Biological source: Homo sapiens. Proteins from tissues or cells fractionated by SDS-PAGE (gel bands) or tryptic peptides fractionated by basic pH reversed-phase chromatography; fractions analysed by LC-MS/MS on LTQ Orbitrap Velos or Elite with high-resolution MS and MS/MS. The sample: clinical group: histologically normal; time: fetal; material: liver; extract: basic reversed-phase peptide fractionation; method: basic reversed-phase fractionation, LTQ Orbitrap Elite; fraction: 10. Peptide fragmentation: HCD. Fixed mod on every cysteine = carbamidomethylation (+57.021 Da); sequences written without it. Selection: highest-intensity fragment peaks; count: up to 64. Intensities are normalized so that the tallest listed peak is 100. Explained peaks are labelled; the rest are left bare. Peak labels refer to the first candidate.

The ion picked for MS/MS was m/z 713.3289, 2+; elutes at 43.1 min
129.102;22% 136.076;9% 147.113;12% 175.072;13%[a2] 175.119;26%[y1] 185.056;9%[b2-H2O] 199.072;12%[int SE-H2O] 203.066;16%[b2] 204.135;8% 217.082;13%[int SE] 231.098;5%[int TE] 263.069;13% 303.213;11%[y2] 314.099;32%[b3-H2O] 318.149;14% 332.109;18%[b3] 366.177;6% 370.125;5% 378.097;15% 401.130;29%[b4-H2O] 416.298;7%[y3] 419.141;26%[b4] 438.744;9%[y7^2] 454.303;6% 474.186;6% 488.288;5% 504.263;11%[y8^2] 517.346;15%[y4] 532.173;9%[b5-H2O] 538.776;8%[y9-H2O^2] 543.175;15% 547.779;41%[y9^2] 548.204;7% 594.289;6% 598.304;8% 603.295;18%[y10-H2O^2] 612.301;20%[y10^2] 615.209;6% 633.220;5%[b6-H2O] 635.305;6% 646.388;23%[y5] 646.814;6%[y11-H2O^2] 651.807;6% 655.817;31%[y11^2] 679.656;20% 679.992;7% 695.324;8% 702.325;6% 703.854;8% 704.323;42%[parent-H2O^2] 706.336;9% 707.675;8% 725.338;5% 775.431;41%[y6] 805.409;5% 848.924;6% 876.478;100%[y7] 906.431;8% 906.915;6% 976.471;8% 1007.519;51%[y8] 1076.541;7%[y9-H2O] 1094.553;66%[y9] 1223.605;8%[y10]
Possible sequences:
1. N(deam)SESMTEETLKR (99%)
Elemental formula: C56H96N16O25S | Error: -1.5 ppm | Share of listed intensity explained: 72% | Organism: Homo sapiens | Order not shown by the fragments: none